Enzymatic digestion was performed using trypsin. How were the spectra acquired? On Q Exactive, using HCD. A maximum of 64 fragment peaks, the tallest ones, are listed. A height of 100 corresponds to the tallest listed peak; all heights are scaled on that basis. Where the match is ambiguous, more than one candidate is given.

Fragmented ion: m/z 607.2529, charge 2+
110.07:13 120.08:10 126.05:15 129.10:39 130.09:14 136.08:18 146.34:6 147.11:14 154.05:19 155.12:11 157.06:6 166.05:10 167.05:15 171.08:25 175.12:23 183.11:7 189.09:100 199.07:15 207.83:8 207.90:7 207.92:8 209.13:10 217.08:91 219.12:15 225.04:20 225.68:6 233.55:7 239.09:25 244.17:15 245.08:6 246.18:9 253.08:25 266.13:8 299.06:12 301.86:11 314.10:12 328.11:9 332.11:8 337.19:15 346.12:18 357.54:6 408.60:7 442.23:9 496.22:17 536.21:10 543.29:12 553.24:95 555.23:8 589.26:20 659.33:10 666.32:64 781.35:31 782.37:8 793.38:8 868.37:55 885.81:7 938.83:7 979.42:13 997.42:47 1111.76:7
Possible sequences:
1. SEESDLGGTM[Dioxidation]R 0.85
2. anything else 0.15
PTMs: dioxidation on M10; Molecular formula: C45H76N14O23S; Theoretical neutral mass: 1212.4928 Da; Error: -1.3 ppm; Matched intensity: 53%; Bond coverage: 7 of 10; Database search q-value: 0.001; Measured neutral mass: 1212.491 Da; Residues the ladder does not order: S1-E2, G8-M10
Peak labels: 175.12 y1; 189.09 a2; 199.07 b2-H2O; 217.08 b2; 314.10 int(ESD-H2O); 328.11 b3-H2O; 332.11 int(ESD); 346.12 b3; 496.22 y4; 536.21 y5-NH3; 553.24 y5; 666.32 y6; 781.35 y7; 868.37 y8; 979.42 y9-H2O; 997.42 y9